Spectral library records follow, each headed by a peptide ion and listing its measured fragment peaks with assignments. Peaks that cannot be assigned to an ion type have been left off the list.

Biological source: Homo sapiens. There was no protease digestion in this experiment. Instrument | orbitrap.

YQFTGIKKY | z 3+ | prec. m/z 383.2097
120.081 20 imm F
136.076 100 imm Y
164.071 1 y1-H2O
182.081 5 y1
242.187 2 int(IK)
248.140 4 int(QF-CO)
257.197 7 int(KK)
275.103 1 b2-NH3
276.134 1 int(QF)
292.129 2 b2
293.150 2 y2-NH3
304.692 2 y5++
310.176 9 y2
400.255 1 int(TGIK)
427.303 2 int(GIKK)
438.270 7 y3
475.261 1 b8-NH3++
483.773 1 b8++
608.376 5 y5
709.424 11 y6
967.527 5 y8-NH3
Assignment confidence: almost certain, 99%

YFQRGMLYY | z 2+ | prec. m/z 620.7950
120.081 11 imm F
136.076 100 imm Y
182.081 12 y1
283.144 5 a2
285.167 1 int(QR)
311.140 1 b2
345.145 4 y2
595.299 3 b4
624.326 1 a5
635.294 1 b5-NH3
652.320 3 b5
755.365 22 a6
766.334 2 b6-NH3
783.360 20 b6
868.450 55 a7
896.445 23 b7
913.427 2 y7-NH3
930.451 6 y7
1031.513 19 a8
1059.509 4 b8
1077.520 5 y8
Assignment confidence: almost certain, 99%

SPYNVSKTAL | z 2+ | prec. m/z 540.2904
132.102 16 y1
136.076 100 imm Y
145.097 8 int(TA-CO)
155.081 4 int(TA-H2O)
157.097 66 a2
173.092 11 int(TA)
185.092 34 b2
186.124 8 int(NV-CO)
203.139 9 y2
214.119 12 int(NV)
216.134 28 int(SK)
233.129 25 int(PY-CO)
261.124 9 int(PY)
278.114 17 int(YN)
315.203 4 int(VSK)
317.182 6 int(SKT)
330.145 11 b3-H2O
348.155 9 b3
375.167 11 int(PYN)
377.182 8 int(YNV)
388.219 5 int(SKTA)
416.251 6 int(VSKT)
432.282 12 y4
462.198 13 b4
474.234 4 int(PYNV)
496.774 6 y9++
501.304 4 y5-H2O
519.314 20 y5
544.240 5 b5-NH3
561.267 6 b5
618.381 4 y6
630.286 4 b6-H2O
732.427 8 y7
895.487 12 y8
Assignment confidence: almost certain, 99%